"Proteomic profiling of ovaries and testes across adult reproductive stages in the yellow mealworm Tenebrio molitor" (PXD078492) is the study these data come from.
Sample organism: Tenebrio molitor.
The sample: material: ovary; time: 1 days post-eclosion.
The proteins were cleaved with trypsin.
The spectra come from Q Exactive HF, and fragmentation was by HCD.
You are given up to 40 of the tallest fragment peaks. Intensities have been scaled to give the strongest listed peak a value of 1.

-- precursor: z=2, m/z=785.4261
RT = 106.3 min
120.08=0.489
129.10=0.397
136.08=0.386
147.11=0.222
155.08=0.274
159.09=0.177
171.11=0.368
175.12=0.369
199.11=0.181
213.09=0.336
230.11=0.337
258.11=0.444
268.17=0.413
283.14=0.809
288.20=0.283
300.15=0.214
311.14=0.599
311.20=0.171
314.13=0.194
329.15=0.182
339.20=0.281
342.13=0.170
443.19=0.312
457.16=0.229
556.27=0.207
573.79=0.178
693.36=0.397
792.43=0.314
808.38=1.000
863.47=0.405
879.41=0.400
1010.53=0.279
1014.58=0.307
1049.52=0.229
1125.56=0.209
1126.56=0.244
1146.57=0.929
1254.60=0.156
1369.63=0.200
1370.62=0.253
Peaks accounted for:
y1	147.11
y10	1014.58
b2	258.11
b3	329.15
b4	443.19
b5	556.27
y1-18	129.10
b3-18	311.14
a2	230.11
Peptide call: (cam)-AEANIAVEVGEALVK 30%; or AE(cam)ANIAVEVGEALVK 10%; or none of these 60%
Neutral mass: 1568.838 Da